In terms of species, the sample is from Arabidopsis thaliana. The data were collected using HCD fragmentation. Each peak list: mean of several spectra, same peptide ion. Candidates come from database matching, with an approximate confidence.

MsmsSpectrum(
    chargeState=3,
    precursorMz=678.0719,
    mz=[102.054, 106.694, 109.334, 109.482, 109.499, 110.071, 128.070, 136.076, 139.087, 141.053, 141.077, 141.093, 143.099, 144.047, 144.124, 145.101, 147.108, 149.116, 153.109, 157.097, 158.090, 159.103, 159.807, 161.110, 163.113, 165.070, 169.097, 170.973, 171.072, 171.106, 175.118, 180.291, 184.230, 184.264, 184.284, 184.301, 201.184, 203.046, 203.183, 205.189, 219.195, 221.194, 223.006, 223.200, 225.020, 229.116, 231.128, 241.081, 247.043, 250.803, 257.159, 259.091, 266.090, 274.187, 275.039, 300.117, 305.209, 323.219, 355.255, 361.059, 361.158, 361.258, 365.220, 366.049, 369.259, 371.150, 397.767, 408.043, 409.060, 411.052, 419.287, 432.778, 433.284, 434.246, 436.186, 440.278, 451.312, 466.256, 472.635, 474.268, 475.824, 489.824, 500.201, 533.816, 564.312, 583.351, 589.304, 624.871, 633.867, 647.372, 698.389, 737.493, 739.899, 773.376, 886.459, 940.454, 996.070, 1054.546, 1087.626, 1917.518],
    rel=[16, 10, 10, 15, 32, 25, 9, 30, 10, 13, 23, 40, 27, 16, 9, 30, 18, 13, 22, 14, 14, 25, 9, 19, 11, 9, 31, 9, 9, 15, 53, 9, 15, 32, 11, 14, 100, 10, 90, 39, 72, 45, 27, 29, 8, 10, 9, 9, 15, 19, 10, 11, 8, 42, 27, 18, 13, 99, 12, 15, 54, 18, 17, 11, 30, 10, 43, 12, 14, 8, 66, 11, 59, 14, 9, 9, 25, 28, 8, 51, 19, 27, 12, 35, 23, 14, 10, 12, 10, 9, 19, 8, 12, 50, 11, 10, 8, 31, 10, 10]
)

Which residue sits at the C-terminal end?
R, arginine.

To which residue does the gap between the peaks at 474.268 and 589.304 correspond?
The match is aspartate (D): gap 115.036, residue mass 115.027.

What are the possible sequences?
  [+304.2054]-K[+304.2054]GAIPALPSDAEVR: confident, 99%

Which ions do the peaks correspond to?
102.05 -> immonium E, 158.09 -> y1-17, 175.12 -> y1, 229.12 -> y4-17^2, 257.16 -> y2-17, 274.19 -> y2, 300.12 -> PSD internal, 305.21 -> tag ion, 369.26 -> b1^2, 371.15 -> PSDA internal, 397.77 -> b2^2, 433.28 -> b3^2, 474.27 -> y4, 489.82 -> b4^2, 500.20 -> PSDAE internal, 589.30 -> y5, 737.49 -> b1, 773.38 -> y7, 886.46 -> y8, 940.45 -> y9-17, 1054.55 -> y10

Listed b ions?
b1, b2, b3 and b4.

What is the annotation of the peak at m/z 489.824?
The signal at m/z 489.824 corresponds to b4^2, namely the first 4 residues (KGAI), charge 2+.

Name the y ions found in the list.
y1, y2, y4, y5, y7, y8 and y10.